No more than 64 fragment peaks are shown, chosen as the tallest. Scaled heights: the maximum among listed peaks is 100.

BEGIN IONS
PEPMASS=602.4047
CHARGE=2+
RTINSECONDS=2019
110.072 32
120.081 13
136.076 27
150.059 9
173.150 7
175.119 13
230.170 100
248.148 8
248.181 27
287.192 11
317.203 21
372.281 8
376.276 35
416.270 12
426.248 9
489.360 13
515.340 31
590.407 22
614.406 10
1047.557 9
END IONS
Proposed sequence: (tmt)-SVVVTLK(tmt)
Estimated confidence: confident, 99%
Chemical formula: C50[13C]8H104N10[15N]2O14
Error: -4.6 ppm
Matched intensity: 59%
Protein: Phenazine biosynthesis-like domain-containing protein (pbld, Q4VBJ8)
Protein positions: 194-200
Protein's organism: Danio rerio
Neutral mass: 1202.795 Da
Order taken from the database: none
Peak assignments:
mz,ion
376.276,y1
489.360,y2
590.407,y3
317.203,b1
416.270,b2
515.340,b3
614.406,b4
230.170,cleaved tag

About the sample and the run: The material is from Danio rerio. Zebrafish were exposed for 21 days to the aromatase inhibitor fadrozole at 0, 0.1, 1 and 10 µg/L in a fish short-term reproduction assay to link aromatase inhibition with reproductive effects. Liver and gonad proteomes of each sex were quantified by TMT-6plex, with the dose groups and replicates pooled into one multiplexed run per tissue. The digest was prepared with trypsin. Measured on Q Exactive.